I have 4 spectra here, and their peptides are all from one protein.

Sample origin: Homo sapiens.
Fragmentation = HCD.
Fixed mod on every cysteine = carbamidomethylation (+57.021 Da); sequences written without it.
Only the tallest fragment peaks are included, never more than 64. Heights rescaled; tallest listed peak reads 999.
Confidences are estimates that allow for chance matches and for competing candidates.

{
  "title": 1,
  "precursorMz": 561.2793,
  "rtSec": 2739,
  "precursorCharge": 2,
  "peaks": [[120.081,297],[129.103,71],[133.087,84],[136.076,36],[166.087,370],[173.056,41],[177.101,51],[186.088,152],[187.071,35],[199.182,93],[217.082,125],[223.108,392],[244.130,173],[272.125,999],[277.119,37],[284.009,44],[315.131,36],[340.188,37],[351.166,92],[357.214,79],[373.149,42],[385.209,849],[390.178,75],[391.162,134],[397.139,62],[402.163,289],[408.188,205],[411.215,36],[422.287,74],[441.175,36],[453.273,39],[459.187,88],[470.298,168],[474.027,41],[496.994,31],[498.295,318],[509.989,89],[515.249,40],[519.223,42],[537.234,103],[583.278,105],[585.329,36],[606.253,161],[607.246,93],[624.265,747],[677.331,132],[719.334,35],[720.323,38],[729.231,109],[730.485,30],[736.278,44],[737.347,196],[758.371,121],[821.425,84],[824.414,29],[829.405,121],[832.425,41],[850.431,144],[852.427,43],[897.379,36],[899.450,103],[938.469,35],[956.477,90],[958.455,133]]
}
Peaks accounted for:
imm(F)	120.081
y1	166.087
b2	173.056
GQ internal	186.088
EG internal	187.071
SE internal	217.082
y2	223.108
a3	244.130
b3	272.125
EGQ internal	315.131
y3	351.166
a4	357.214
b4	385.209
y4-H2O	390.178
y4-NH3	391.162
SEGQ internal	402.163
y4	408.188
a5	470.298
b5	498.295
y5-H2O	519.223
y5	537.234
b6	585.329
y6-H2O	606.253
y6	624.265
y7-H2O	719.334
y7-NH3	720.323
y7	737.347
y8-H2O	832.425
y8	850.431
b9	899.450
b10-H2O	938.469
b10	956.477
Putative peptide: DGVLISEGQGF (99%)

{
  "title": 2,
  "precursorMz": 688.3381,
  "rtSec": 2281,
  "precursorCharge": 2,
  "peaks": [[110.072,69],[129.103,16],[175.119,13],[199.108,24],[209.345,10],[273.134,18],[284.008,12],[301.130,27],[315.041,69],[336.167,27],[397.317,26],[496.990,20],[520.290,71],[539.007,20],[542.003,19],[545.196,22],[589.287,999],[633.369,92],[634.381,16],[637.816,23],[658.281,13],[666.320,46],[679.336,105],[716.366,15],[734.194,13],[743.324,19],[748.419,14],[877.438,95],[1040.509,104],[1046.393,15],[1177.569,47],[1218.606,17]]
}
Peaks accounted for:
imm(H)	110.072
y1	175.119
b2	199.108
HY-CO internal	273.134
HY internal	301.130
b3	336.167
y4	520.290
HYED internal	545.196
y9(2+)	589.287
y5	633.369
y10(2+)	637.816
precursor-H2O(2+)	679.336
y7	877.438
y8	1040.509
y9	1177.569
Putative peptide: TPHYEDIPFTR (99%)

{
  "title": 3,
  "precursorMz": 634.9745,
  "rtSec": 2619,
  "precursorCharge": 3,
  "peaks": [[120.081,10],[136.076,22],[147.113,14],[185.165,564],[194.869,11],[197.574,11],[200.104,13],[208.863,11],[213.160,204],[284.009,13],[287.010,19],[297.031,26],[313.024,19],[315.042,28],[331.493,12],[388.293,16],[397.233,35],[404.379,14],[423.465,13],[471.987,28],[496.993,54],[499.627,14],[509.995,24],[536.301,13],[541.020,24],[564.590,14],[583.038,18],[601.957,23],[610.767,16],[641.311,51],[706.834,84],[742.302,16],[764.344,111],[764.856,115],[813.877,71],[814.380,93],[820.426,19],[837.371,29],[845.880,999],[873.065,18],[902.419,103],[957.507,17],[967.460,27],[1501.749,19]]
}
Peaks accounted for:
imm(Y)	136.076
y1	147.113
a2	185.165
b2	213.160
y3	388.293
y11(2+)	641.311
y12(2+)	706.834
y13(2+)	764.344
y14-CH4SO(2+)	813.877
y14-CH4SO(2+) 13C	814.380
y7	820.426
y14-NH3(2+)	837.371
y14(2+)	845.880
y15(2+)	902.419
y8	967.460
Putative peptide: VIYDMNSLM[Oxidation]MGEDKIK (95%)

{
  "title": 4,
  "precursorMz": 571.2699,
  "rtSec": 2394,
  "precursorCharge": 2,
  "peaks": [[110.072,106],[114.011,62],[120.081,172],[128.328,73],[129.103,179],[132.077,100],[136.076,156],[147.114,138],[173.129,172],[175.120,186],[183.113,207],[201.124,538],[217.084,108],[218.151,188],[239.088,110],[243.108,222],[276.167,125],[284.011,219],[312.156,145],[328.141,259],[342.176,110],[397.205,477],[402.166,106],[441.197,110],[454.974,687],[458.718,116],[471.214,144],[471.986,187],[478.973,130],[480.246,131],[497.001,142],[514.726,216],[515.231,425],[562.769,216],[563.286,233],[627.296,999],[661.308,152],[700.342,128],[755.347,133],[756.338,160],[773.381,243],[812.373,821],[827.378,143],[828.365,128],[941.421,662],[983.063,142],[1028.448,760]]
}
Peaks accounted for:
imm(F)	120.081
a2	173.129
y1	175.120
b2-H2O	183.113
b2	201.124
SE internal	217.084
GQG internal	243.108
y2	276.167
b3-H2O	312.156
SEGQ internal	402.166
y8(2+)	471.214
y9(2+)	514.726
y5	627.296
y6	755.347
y7	812.373
y8	941.421
y9	1028.448
Putative peptide: ISEGQGFM[Oxidation]TR (99%)

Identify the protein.
Peroxisome proliferator-activated receptor gamma (PPARG, P37231).

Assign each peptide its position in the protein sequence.
TPHYEDIPFTR (75-85), VIYDMNSLMMGEDKIK (276-291), DGVLISEGQGF (365-375), ISEGQGFMTR (369-378).

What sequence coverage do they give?
41 of its 505 residues (8%).